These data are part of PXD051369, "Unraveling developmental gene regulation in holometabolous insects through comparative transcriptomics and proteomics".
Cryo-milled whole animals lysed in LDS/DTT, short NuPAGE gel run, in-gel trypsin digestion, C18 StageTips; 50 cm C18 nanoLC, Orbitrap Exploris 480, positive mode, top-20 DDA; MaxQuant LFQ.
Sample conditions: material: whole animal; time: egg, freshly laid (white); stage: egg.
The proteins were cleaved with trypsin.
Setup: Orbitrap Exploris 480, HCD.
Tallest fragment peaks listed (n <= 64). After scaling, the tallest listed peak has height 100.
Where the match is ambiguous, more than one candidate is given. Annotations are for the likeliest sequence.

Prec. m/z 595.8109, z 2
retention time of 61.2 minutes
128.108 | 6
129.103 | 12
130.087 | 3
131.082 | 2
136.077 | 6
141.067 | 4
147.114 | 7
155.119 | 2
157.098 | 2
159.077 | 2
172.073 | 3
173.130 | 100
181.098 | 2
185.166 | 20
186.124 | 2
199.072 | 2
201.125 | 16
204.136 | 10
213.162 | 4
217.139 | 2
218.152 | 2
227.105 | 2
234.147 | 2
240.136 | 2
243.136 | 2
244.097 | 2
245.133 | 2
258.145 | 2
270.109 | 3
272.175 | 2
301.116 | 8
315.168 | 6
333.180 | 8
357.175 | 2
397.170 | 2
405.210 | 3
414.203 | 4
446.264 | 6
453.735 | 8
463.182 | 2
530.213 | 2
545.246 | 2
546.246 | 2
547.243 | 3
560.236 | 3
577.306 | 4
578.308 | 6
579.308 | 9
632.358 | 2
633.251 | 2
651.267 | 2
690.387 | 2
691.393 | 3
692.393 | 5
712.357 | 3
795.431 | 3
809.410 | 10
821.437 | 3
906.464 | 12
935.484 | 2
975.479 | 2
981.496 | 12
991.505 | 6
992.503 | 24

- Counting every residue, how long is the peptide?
  It contains 11 residues.

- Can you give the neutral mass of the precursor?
  1189.607 Da [(m/z − 1.00728) × 2].

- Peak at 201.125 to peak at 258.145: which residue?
  It works out to 57.020, which fits glycine (G) (residue mass 57.021).

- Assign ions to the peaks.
  173.130 -> a2; 201.125 -> b2; 129.103 -> y1-H2O; 204.136 -> y2; 333.180 -> y3; 301.116 -> internal GNE; 147.114 -> y1; 446.264 -> y4; 315.168 -> y3-H2O; 414.203 -> internal GNEI; 577.306 -> y5; 130.087 -> y1-NH3; 172.073 -> internal GN; 245.133 -> internal IM; 258.145 -> b3; 157.098 -> internal VG; 186.124 -> y2-H2O; 240.136 -> b3-H2O; 217.139 -> internal IM-CO; 244.097 -> internal NE; 243.136 -> internal EI; 690.387 -> y6

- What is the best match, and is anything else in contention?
  - TVGNEIMIEGK, 99%

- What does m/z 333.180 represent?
  m/z 333.180, ion y3, the last 3 residues (EGK), charge 1+.

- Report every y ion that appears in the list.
  y1, y2, y3, y4, y5 and y6.